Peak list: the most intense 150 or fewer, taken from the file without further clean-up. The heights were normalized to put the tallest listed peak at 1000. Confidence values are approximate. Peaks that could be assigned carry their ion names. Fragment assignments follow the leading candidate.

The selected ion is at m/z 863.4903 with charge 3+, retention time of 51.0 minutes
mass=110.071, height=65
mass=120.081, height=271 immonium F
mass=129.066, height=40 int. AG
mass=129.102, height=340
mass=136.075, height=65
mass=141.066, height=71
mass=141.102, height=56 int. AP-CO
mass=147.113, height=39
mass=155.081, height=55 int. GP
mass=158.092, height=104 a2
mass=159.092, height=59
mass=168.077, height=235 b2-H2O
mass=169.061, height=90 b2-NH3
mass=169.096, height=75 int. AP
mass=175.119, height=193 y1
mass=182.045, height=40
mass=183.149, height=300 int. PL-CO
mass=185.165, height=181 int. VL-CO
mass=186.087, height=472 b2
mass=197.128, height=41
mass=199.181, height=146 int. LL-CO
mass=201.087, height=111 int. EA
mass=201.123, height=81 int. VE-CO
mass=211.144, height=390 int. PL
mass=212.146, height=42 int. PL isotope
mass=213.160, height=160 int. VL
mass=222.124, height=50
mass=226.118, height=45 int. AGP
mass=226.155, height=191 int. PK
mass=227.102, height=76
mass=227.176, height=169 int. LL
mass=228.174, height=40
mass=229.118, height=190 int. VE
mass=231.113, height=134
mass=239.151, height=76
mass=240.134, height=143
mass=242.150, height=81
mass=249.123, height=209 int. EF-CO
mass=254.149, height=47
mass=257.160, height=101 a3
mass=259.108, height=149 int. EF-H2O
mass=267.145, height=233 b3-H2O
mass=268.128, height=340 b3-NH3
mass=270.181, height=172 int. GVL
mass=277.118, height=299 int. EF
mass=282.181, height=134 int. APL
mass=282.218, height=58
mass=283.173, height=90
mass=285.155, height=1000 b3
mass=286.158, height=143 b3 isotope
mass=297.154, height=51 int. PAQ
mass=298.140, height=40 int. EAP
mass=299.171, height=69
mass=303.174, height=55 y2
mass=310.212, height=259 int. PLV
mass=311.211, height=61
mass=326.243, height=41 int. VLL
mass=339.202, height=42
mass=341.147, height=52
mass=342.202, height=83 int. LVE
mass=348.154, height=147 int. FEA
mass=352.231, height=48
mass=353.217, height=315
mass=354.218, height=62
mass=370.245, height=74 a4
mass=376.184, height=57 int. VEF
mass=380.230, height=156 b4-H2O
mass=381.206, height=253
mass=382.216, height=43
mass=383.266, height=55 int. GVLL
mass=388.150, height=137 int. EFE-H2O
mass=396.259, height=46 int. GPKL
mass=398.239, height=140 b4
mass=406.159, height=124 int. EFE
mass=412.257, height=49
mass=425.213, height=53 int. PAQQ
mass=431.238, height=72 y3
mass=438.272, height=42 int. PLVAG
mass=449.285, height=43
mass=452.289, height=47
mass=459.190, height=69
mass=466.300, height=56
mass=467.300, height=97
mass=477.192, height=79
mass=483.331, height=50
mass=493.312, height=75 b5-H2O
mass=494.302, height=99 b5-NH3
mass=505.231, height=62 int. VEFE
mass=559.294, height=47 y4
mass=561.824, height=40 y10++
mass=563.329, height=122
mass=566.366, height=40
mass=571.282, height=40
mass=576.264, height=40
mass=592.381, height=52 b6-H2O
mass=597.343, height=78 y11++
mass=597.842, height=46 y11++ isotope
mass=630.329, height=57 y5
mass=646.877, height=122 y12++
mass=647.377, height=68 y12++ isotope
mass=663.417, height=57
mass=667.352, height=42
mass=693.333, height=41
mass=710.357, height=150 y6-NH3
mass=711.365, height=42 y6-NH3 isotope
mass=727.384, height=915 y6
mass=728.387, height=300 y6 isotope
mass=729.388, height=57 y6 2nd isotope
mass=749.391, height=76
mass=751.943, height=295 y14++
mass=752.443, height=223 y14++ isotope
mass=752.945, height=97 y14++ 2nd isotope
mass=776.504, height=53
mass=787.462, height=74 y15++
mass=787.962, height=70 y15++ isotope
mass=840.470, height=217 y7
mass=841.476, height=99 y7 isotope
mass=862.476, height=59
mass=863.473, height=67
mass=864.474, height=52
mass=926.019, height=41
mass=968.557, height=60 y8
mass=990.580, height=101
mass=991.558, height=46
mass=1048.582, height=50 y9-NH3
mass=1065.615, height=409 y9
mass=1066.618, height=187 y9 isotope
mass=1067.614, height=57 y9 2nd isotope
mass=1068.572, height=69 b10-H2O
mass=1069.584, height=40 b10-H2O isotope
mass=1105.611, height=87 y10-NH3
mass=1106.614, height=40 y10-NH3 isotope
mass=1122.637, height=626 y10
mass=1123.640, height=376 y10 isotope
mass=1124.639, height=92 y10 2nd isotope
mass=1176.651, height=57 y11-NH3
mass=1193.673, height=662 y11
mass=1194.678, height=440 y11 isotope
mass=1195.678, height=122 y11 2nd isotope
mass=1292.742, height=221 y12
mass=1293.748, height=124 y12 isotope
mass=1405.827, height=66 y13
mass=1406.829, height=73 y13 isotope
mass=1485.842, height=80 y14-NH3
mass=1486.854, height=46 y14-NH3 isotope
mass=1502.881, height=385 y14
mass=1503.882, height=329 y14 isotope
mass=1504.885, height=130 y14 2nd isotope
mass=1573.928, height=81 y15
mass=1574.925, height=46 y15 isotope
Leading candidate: QGVLLVEFEAPLVAGPKLPAQQQR
Estimated probability: 99%
Modifications: none
Chemical formula: C118H194N32O33
Precursor neutral mass: 2587.449 Da
Residues the ladder does not order: Q1-G2, L5-E9

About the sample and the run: Experimental condition: run type: standard. The technique used to fragment the peptides was HCD. These are synthetic peptides, not a digest.